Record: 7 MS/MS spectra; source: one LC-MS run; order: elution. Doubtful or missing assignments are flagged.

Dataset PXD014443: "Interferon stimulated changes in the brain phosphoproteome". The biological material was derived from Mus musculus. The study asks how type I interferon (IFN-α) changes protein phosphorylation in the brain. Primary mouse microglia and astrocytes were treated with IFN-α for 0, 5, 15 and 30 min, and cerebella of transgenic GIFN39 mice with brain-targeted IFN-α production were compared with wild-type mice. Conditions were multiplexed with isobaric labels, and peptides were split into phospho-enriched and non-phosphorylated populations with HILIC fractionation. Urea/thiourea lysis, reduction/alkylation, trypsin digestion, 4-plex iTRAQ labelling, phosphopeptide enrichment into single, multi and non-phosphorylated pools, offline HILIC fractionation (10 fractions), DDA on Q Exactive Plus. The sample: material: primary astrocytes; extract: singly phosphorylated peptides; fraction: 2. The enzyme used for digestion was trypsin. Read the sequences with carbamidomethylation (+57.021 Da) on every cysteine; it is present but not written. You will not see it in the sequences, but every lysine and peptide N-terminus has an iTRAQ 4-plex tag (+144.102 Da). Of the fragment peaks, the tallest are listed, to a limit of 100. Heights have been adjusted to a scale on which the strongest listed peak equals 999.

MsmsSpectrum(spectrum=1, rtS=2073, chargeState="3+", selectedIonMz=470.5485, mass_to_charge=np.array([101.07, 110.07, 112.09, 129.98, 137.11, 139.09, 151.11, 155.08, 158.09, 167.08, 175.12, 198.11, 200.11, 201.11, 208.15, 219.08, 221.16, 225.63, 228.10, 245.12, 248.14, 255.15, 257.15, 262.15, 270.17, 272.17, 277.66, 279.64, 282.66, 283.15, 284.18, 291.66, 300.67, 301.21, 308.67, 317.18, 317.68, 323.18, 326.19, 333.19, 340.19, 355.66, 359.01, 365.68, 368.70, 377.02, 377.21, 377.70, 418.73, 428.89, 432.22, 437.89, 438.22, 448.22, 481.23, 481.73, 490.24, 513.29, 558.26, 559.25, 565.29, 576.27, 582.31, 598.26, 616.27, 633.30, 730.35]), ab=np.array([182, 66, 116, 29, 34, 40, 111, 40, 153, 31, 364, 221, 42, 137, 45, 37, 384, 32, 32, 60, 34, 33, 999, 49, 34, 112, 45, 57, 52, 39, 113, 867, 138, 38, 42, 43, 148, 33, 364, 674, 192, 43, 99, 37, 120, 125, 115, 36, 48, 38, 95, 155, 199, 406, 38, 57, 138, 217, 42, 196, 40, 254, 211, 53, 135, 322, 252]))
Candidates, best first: {"RPDS[Phospho]PGQDASR": "99%"}
Mods: phosphorylation on S4
Chemical formula: C50[13C]3H89N19[15N]O23P
Error: +1.3 ppm
Bond coverage: 9 of 10
From protein: APC membrane recruitment protein 2 (Amer2, Q8CCJ4)
Explained peaks: 175.12 y1, 262.15 y2, 333.19 y3, 448.22 y4, 576.27 y5, 633.30 y6, 730.35 y7, 365.68 y7++, 301.21 b1, 151.11 b1++, 513.29 b3, 257.15 b3++, 158.09 y1-NH3, 245.12 y2-NH3, 558.26 y5-H2O, 559.25 y5-NH3, 279.64 y5-H2O++, 616.27 y6-NH3, 248.14 b3-H2O++, 582.31 b4-H3PO4, 291.66 b4-H3PO4++, 340.19 b5-H3PO4++, 368.70 b6-H3PO4++, 490.24 b8-H3PO4++, 437.89 prec-H3PO4+++, 155.08 internal-PG, 101.07 imm. Q, 112.09 imm. R-NH3, 438.22 prec-H3PO4+++ isotope

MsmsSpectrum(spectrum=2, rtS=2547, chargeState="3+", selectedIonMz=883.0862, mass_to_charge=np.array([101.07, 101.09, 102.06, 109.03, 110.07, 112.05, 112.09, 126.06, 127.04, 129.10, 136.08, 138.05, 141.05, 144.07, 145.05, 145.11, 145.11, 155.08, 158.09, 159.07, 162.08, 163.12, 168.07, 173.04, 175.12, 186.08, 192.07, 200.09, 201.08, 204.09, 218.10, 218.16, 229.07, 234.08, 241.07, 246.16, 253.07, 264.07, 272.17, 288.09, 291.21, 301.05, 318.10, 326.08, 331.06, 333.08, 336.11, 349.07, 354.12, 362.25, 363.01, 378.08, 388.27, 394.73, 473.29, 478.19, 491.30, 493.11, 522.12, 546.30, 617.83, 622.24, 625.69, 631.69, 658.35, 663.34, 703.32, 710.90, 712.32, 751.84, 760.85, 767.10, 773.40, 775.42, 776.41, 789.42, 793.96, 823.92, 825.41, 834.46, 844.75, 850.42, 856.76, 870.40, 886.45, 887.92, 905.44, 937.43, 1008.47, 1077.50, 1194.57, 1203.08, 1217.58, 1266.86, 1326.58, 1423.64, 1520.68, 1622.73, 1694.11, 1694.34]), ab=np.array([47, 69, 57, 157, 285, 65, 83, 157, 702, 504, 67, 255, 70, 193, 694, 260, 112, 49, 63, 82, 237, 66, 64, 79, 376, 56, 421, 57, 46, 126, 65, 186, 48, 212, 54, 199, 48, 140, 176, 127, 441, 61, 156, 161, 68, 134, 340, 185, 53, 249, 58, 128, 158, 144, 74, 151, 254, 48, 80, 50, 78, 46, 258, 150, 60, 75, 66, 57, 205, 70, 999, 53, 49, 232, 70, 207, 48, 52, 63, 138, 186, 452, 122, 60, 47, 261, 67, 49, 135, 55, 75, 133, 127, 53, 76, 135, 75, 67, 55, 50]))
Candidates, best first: {"SS[Phospho]SKDSRPSQAAGDNQGDEAK": "40%", "SSS[Phospho]KDSRPSQAAGDNQGDEAK": "35%", "S[Phospho]SSKDSRPSQAAGDNQGDEAK": "15%"}
The site of the modification is ambiguous.
From protein: Thyroid hormone receptor-associated protein 3 (Thrap3, Q569Z6)
Explained peaks (first sequence): 291.21 y1, 362.25 y2, 491.30 y3, 663.34 y5, 905.44 y7, 1077.50 y9, 887.92 y16++, 473.29 y3-H2O, 775.42 b5-H3PO4, 850.42 prec-H3PO4+++, 101.07 imm. Q, 102.06 imm. E, 112.09 imm. R-NH3, 145.11 intact tag

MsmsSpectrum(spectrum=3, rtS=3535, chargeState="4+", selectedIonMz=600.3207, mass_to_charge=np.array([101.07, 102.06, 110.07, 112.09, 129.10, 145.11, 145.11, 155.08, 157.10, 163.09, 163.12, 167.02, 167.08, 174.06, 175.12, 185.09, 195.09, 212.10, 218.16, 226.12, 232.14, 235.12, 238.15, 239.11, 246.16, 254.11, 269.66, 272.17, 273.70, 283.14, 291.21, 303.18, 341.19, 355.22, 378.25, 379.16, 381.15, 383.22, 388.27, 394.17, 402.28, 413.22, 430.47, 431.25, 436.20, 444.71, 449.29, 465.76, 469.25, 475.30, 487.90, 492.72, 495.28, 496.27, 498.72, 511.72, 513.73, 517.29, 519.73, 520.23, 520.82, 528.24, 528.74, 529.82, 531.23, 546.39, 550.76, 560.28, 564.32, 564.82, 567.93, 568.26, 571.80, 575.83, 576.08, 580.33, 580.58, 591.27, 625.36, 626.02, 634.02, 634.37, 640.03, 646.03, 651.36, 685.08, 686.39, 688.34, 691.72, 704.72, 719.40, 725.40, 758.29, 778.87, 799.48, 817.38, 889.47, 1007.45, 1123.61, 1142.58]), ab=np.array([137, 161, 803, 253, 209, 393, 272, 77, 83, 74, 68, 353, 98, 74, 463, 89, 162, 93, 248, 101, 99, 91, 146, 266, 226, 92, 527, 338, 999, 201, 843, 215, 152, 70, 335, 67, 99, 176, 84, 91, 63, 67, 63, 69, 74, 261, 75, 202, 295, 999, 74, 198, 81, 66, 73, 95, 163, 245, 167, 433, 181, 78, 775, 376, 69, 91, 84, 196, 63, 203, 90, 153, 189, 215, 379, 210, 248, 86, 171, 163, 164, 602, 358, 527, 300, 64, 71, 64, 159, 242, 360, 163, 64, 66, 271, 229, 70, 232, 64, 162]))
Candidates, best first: {"THPGGLRTS[Phospho]PSRQPGGLPSK": "85%"}
Mods: phosphorylation on S9
Chemical formula: C94[13C]6H169N32[15N]2O32P
Error: +0.6 ppm
Bond coverage: 7 of 19
From protein: Coiled-coil domain-containing protein 157 (Ccdc157, Q5SPX1)
Explained peaks: 291.21 y1, 378.25 y2, 475.30 y3, 238.15 y3++, 799.48 y7, 634.37 y11++, 246.16 b1, 383.22 b2, 625.36 y11-H2O++, 719.40 y13-H3PO4++, 517.29 b9-H3PO4++, 218.16 a1, 355.22 a2, 575.83 prec-H3PO4++++, 212.10 internal-PGG, 283.14 internal-QPG, 341.19 internal-PSR, 469.25 internal-PSRQ, 101.07 imm. Q, 110.07 imm. H, 112.09 imm. R-NH3, 145.11 intact tag, 576.08 prec-H3PO4++++ isotope

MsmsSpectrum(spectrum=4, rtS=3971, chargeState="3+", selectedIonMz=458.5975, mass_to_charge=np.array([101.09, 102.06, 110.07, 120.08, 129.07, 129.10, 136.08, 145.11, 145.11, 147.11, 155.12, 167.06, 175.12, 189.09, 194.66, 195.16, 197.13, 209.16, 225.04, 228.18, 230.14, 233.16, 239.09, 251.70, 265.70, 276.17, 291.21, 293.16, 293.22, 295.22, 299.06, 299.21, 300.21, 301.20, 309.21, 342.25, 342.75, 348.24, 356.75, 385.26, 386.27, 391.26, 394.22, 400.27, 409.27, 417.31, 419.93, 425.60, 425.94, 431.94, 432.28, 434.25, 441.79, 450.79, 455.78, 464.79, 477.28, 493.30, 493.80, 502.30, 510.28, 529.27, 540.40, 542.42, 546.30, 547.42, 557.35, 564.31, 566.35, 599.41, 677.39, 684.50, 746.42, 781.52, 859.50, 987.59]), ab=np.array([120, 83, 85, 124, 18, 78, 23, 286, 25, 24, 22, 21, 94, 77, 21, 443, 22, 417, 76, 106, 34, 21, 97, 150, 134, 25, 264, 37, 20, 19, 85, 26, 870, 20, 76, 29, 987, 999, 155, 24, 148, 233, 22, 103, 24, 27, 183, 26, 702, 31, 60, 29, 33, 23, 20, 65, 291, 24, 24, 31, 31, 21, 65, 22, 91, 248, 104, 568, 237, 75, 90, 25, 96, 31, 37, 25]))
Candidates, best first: {"KLS[Phospho]LSEGK": "99%"}
Mods: phosphorylation on S3
Chemical formula: C49[13C]9H105N13[15N]3O19P
Error: +1.0 ppm
Bond coverage: 7 of 7
From protein: Cytokine-like nuclear factor N-PAC (Glyr1, Q922P9)
Explained peaks: 291.21 y1, 348.24 y2, 477.28 y3, 564.31 y4, 677.39 y5, 417.31 b1, 209.16 b1++, 265.70 b2++, 230.14 y3-H2O++, 546.30 y4-H2O, 746.42 y6-H3PO4, 859.50 y7-H3PO4, 599.41 b3-H3PO4, 300.21 b3-H3PO4++, 356.75 b4-H3PO4++, 400.27 b5-H3PO4++, 464.79 b6-H3PO4++, 493.30 b7-H3PO4++, 425.94 prec-H3PO4+++, 102.06 imm. E, 145.11 intact tag, 493.80 b7-H3PO4++ isotope

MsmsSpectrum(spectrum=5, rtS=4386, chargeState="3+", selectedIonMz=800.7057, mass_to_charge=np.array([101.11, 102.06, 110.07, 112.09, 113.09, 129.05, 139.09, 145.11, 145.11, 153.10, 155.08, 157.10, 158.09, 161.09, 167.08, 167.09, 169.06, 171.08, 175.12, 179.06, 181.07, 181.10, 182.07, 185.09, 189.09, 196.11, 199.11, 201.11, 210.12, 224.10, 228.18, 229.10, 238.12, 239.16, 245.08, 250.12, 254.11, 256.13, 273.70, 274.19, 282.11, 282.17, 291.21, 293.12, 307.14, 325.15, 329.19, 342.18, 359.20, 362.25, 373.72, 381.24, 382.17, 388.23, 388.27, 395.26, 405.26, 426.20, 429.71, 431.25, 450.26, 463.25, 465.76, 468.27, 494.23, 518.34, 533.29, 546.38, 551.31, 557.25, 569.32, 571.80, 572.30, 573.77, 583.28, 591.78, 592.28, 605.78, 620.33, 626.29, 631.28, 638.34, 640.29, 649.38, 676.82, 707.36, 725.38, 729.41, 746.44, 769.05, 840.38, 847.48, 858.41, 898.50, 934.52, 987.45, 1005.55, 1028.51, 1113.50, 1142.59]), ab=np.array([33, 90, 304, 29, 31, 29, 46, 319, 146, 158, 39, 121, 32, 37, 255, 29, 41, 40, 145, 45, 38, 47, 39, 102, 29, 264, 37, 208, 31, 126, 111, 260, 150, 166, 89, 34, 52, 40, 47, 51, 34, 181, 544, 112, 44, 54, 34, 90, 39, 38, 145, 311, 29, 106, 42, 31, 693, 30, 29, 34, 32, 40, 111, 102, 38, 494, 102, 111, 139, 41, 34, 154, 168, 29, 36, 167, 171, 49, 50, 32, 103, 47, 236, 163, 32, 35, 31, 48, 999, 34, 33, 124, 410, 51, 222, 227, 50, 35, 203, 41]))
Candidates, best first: {"HVSTSSDEGS[Phospho]PSASTPMINK": "99%"}
Mods: phosphorylation on S10
Chemical formula: C90[13C]6H159N26[15N]2O39PS
Error: +1.4 ppm
Bond coverage: 14 of 19
From protein: Volume-regulated anion channel subunit LRRC8D (Lrrc8d, Q8BGR2)
Explained peaks: 291.21 y1, 405.26 y2, 518.34 y3, 649.38 y4, 746.44 y5, 373.72 y5++, 847.48 y6, 934.52 y7, 1005.55 y8, 282.17 b1, 381.24 b2, 468.27 b3, 569.32 b4, 858.41 b7, 429.71 b7++, 987.45 b8, 494.23 b8++, 274.19 y1-NH3, 388.23 y2-NH3, 729.41 y5-NH3, 450.26 b3-H2O, 551.31 b4-H2O, 638.34 b5-H2O, 1113.50 b10-H3PO4, 557.25 b10-H3PO4++, 605.78 b11-H3PO4++, 157.10 internal-PS-CO, 161.09 internal-ST-CO, 167.08 internal-PS-H2O, 171.08 internal-ST-H2O, 181.10 internal-TP-H2O, 185.09 internal-PS, 189.09 internal-ST, 199.11 internal-TP, 201.11 internal-PM-CO, 229.10 internal-PM, 238.12 internal-PSA-H2O, 245.08 internal-DE, 256.13 internal-PSA, 342.18 internal-PMI, 102.06 imm. E, 110.07 imm. H, 145.11 intact tag

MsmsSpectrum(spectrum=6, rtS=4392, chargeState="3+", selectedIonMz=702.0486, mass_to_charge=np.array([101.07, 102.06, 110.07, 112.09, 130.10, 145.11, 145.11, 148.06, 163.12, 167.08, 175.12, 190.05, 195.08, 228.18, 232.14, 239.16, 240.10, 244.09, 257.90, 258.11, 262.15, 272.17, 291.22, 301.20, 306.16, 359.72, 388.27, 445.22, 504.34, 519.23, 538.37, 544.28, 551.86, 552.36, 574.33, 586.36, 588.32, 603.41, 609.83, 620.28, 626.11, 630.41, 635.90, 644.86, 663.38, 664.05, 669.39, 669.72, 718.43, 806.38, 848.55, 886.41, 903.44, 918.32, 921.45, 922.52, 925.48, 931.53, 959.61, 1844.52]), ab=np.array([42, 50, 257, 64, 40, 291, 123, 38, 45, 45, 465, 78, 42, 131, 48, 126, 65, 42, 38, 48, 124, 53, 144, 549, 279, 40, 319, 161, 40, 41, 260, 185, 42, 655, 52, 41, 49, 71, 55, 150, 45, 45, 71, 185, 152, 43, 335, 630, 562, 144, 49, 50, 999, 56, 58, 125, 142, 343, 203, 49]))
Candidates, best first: {"SKVDLKPSVTSGS[Phospho]MR": "50%", "SKVDLKPSVTS[Phospho]GSMR": "40%"}
The site of the modification is ambiguous.
From protein: Solute carrier family 45 member 4 (Slc45a4, Q0P5V9)
Explained peaks (first sequence): 175.12 y1, 306.16 y2, 232.14 b1, 504.34 b2, 603.41 b3, 718.43 b4, 359.72 b4++, 552.36 b6++, 519.23 y5-H3PO4, 620.28 y6-H3PO4, 806.38 y8-H3PO4, 903.44 y9-H3PO4, 588.32 y10-H3PO4++, 644.86 y11-H3PO4++, 669.39 prec-H3PO4+++, 112.09 imm. R-NH3, 145.11 intact tag, 669.72 prec-H3PO4+++ isotope

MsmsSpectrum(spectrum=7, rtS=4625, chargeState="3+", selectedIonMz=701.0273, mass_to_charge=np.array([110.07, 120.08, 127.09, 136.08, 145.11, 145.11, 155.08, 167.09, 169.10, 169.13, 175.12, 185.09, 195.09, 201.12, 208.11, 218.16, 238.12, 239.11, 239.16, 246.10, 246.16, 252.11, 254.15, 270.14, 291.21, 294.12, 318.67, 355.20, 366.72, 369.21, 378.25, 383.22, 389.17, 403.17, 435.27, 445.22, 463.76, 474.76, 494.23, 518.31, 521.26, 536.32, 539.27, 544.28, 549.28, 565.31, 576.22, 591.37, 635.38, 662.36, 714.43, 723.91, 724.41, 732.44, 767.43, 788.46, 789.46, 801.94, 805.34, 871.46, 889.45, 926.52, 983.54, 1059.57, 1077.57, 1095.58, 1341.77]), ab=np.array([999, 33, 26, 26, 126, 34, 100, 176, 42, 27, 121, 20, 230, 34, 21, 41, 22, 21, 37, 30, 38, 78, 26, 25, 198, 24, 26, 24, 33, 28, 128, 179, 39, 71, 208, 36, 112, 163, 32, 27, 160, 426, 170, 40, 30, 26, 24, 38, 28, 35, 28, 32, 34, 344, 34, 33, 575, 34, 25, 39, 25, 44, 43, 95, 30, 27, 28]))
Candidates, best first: {"THSS[Phospho]PALSLGHGPVTGSK": "95%"}
Mods: phosphorylation on S4
Chemical formula: C82[13C]6H146N25[15N]2O30P
Error: -0.4 ppm
Bond coverage: 12 of 17
From protein: PH and SEC7 domain-containing protein 2 (Psd2, Q6P1I6)
Explained peaks: 291.21 y1, 378.25 y2, 435.27 y3, 536.32 y4, 635.38 y5, 732.44 y6, 366.72 y6++, 789.46 y7, 926.52 y8, 463.76 y8++, 983.54 y9, 246.16 b1, 383.22 b2, 805.34 b6, 403.17 b6++, 518.31 y4-H2O, 714.43 y6-H2O, 723.91 y14-H2O++, 767.43 y15-H3PO4++, 539.27 b4-H3PO4, 270.14 b4-H3PO4++, 318.67 b5-H3PO4++, 494.23 b8-H2O++, 218.16 a1, 127.09 internal-GP-CO, 155.08 internal-GP, 167.09 internal-GH-CO, 169.10 internal-PA, 195.09 internal-GH, 201.12 internal-LS, 252.11 internal-GHG, 254.15 internal-GPV, 355.20 internal-GPVT, 369.21 internal-PALS, 110.07 imm. H, 145.11 intact tag, 724.41 y14-H2O++ isotope